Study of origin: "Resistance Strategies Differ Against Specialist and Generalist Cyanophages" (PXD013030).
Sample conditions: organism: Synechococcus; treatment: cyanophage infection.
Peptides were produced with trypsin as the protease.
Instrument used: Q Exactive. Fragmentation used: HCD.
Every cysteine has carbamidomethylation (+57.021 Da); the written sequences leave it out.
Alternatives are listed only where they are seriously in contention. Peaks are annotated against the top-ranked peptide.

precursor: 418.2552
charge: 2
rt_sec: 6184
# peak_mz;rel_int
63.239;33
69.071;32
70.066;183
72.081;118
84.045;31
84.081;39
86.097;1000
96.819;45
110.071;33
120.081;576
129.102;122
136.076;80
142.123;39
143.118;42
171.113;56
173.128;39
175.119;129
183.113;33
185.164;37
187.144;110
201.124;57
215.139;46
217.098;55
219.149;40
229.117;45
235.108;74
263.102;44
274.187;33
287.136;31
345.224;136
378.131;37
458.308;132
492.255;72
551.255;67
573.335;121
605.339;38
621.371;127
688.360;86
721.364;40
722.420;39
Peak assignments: [(86.10, "imm. L/I"), (136.08, "imm. Y"), (143.12, "internal LG-28"), (171.11, "internal LG"), (175.12, "y1"), (187.14, "a2"), (215.14, "b2"), (345.22, "y3"), (458.31, "y4"), (621.37, "y5"), (722.42, "y6")]
Best hit: ITYILGR
Confidence in the match: 0.98
PTMs: none
Chemical formula: C39H66N10O10
Calculated monoisotopic mass: 834.4963 Da
Cleavages seen: 5 of 6
Cleavage: one end was not made by the enzyme